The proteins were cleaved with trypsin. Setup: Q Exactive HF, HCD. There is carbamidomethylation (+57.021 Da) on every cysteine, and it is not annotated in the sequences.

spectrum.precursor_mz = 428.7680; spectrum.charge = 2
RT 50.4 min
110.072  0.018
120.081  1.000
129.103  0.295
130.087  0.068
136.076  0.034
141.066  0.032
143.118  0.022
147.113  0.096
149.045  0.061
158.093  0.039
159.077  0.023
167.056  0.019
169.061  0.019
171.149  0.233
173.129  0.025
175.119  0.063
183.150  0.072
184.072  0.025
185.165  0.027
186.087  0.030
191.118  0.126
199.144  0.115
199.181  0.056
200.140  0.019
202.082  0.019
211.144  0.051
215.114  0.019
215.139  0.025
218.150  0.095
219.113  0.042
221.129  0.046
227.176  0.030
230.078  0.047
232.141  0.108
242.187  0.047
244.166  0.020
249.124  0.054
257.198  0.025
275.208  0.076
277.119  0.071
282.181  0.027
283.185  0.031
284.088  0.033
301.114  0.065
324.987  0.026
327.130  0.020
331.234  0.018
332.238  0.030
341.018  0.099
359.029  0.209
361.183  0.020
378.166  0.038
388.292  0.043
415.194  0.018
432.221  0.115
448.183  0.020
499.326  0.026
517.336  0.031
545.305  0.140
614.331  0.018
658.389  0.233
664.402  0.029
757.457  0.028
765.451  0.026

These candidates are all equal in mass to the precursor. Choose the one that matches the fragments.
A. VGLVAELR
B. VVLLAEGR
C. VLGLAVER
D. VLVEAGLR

The answer is B.

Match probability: 98%
Labelled peaks: 175.12 (y1) | 232.14 (y2) | 361.18 (y3) | 432.22 (y4) | 545.31 (y5) | 658.39 (y6) | 757.46 (y7) | 199.14 (b2) | 158.09 (y1-NH3) | 215.11 (y2-NH3) | 415.19 (y4-NH3) | 664.40 (b7-H2O) | 171.15 (a2)